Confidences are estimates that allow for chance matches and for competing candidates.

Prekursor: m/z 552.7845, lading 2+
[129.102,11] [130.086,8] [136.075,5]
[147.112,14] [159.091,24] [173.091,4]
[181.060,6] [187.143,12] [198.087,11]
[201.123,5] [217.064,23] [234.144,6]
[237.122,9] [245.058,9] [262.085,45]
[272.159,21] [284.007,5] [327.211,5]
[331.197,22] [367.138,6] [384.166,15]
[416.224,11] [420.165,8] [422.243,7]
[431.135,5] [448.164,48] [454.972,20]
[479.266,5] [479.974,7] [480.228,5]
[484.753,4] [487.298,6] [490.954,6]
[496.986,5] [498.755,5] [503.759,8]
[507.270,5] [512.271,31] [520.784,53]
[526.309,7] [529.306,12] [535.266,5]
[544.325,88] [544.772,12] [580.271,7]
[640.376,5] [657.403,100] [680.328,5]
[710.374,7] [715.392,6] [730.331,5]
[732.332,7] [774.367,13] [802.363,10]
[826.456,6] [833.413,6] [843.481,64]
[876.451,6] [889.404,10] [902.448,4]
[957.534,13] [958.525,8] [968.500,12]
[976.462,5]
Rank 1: M[Oxidation]NWLGRPSK, probability 99%
Mods: oxidation on M1 | Chemical formula: C48H77N15O13S | Bonds covered: 7 of 8 | Source protein: Ras-related protein Rab-40A (RAB40A, Q8WXH6) | Position in protein: 180-188 | Observed mass: 1103.554 Da
Explained peaks: 147.112 is y1; 234.144 is y2; 331.197 is y3; 487.298 is y4; 657.403 is y6; 843.481 is y7; 422.243 is y7^2; 479.266 is y8^2; 262.085 is b2; 448.164 is b3; 774.367 is b6; 129.102 is y1-H2O; 130.086 is y1-NH3; 526.309 is y5-H2O; 640.376 is y6-NH3; 826.456 is y7-NH3; 198.087 is b2-CH4SO; 245.058 is b2-NH3; 384.166 is b3-CH4SO; 431.135 is b3-NH3; 710.374 is b6-CH4SO; 420.165 is a3; 520.784 is precursor-CH4SO^2; 327.211 is int(LGR); 159.091 is imm. W

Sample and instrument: The sample was taken from Homo sapiens. The proteins were cleaved with trypsin. The fragmentation method was HCD.